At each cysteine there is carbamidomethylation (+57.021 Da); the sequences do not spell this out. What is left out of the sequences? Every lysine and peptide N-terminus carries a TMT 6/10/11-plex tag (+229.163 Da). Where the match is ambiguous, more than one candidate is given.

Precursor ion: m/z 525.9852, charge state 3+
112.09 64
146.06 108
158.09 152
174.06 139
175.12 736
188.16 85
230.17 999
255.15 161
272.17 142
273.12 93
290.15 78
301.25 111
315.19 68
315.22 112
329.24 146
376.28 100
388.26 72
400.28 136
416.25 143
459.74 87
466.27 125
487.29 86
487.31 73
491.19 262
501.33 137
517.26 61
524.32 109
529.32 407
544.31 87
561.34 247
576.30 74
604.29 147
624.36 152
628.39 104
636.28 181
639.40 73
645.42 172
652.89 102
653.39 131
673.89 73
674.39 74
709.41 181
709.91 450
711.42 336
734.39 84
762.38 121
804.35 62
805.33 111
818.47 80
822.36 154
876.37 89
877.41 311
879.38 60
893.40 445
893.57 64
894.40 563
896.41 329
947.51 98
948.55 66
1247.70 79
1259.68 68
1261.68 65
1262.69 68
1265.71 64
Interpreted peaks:
  175.12 y1 +R
  272.17 y2 +P
  315.22 y3 2+ +K
  948.55 y5 +W[+3.9949]E
  524.32 y6 2+ +V
  1247.70 y8 +AE
  624.36 y8 2+
  329.24 b1 +V
  400.28 b2 +A
  529.32 b3 +E
  628.39 b4 +V
  818.47 b5 +W[+3.9949]
  947.51 b6 +E
  652.89 b7 2+ +K
  158.09 y1-NH3
  255.15 y2-NH3
  466.27 y5-NH3 2+
  301.25 a1
  501.33 a3
  112.09 immonium R-NH3
  230.17 cleaved tag
  653.39 b7 2+ M+1
Matches:
- VAEVW[+3.9949]EKPR, probability 90%
Modified residues: oxidation to kynurenine on W5; Molecular formula: C66[13C]8H120N16[15N]2O19; Precursor error: +9.6 ppm; Matched intensity: 41%; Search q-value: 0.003; Protein match: tRNA-2-methylthio-N(6)-dimethylallyladenosine synthase (miaB, Q24X58); Position in protein: 130-138; Precursor neutral mass: 1574.934 Da

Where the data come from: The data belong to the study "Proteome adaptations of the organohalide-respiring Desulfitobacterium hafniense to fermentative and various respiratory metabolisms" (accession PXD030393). This sample is of Desulfitobacterium hafniense DCB-2 origin. Cleaved with trypsin. Spectra were acquired by HCD fragmentation; the instrument was Orbitrap Fusion Lumos.